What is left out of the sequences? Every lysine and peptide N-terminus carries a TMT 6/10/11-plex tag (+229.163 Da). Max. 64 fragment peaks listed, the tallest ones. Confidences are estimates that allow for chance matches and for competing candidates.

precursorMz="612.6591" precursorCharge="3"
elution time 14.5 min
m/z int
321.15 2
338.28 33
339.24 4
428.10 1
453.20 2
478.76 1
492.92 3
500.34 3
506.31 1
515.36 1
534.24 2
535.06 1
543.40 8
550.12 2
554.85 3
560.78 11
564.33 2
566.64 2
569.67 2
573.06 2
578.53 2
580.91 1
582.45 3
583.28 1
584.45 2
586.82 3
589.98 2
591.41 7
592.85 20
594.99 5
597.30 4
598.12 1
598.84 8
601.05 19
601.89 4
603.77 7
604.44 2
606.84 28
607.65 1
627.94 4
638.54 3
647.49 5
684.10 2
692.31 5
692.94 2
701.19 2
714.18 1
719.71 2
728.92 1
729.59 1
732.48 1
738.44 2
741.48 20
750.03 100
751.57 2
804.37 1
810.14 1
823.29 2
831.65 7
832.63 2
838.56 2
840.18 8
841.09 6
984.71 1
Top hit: AIEVGRENREDYR
Confidence: very strong
Other contenders: none in contention
Mods: only the fixed ones
Error: +3.6 ppm
Explained intensity: 51%
Observed mass: 1834.955 Da
Stretches of unproven order: A1-E3, V4-E7
Fragment matches: 750.03: b11^2, 338.28: y2, 606.84: parent-H2O^3, 543.40: b3, 831.65: b12^2, 647.49: y10^2, 627.94: b9^2, 582.45: y4, 492.92: b7^2, 738.44: y5, 550.12: b8^2, 453.20: y3, 583.28: y4 M+1

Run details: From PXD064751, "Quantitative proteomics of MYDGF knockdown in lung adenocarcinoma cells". This sample is of Homo sapiens origin. Enzymatic digestion was performed using trypsin. How were the spectra acquired? On Orbitrap Fusion Lumos, using CID. The fragment scans are low resolution (about ±0.5 m/z).